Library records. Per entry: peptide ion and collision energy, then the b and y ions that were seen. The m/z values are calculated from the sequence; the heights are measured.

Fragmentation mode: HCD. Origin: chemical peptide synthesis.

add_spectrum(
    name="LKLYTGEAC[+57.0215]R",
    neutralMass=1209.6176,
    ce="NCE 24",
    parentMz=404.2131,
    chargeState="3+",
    mz=[406.187,592.251,535.229,335.150,549.274,175.119,693.298,203.597,242.186,676.403,856.362,518.334,805.445,347.153,355.270,296.629,619.381,338.705,310.194,969.446,403.226,168.078,428.685,518.760,485.227,268.118],
    intensity=[100,57,34,28,27,12,11,10,8,8,5,5,4,3,3,3,3,2,2,2,1,1,1,1,1,1],
    ann=["y3","y5","y4","y2","y9 2+","y1","y6","y3 2+","b2","b6","y7","b4","b7","y6 2+","b3","y5 2+","b5","b6 2+","b5 2+","y8","b7 2+","y2 2+","y7 2+","b9 2+","y8 2+","y4 2+"]
)

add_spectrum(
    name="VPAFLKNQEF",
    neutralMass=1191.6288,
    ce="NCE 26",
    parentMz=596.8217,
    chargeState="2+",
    mz=[547.287,996.515,925.478,514.282,778.409,197.128,665.325,166.086,1093.568,268.166,415.234,1027.557,898.515,528.318,537.230,295.129,656.413,449.761,498.761,770.456],
    intensity=[100,25,18,15,14,12,11,9,9,7,7,5,5,5,2,2,2,1,1,1],
    ann=["y9 2+","y8","y7","b9 2+","y6","b2","y5","y1","y9","b3","b4","b9","b8","b5","y4","y2","b6","b8 2+","y8 2+","b7"]
)

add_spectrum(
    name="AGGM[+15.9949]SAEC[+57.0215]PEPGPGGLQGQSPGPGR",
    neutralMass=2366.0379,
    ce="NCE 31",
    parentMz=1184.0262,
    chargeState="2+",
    mz=[1361.692,483.267,1587.787,570.299,755.379,681.350,1207.618,780.265,883.438,1006.360,620.234,1747.818,1264.639,329.193,491.192,1053.544,333.123,874.413,386.215,420.155,794.397,996.522,1490.735,175.119,1876.861,186.087,1160.435,1110.565,604.313,877.318,1484.615,232.140,1612.673,1947.898,1884.785,632.823,1314.509,129.066],
    intensity=[100,54,44,26,22,22,18,14,14,13,11,11,8,7,7,7,7,6,6,6,4,4,4,4,3,3,3,3,1,1,1,1,1,1,1,1,1,1],
    ann=["y15","y5","y17","y6","y8","y15 2+","y13","b8","y9","b10","b7","y18","y14","y3","b6","y11","b4","y18 2+","y4","b5","y17 2+","y10","y16","y1","y19","b3","b12","y12","y13 2+","b9","b16","y2","b17","y20","b20","y14 2+","b14","b2"]
)

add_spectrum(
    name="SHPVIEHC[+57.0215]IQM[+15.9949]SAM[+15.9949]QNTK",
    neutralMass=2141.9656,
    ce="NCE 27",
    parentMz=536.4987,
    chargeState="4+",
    mz=[637.297,225.098,601.293,537.263,450.209,708.334,674.810,718.326,401.198,640.299,795.367,490.262,480.721,147.113,479.220,861.884,354.671,942.402,362.203,248.160,753.845,319.152,421.219],
    intensity=[100,99,90,51,38,36,34,28,27,21,21,21,20,12,11,5,5,5,4,4,4,3,3],
    ann=["y5","b2","b10 2+","b9 2+","b11 3+","y6","b11 2+","b12 2+","b10 3+","y16 3+","y7","y4","b8 2+","y1","b12 3+","y14 2+","y6 2+","y8","y3","y2","b13 2+","y5 2+","b4"]
)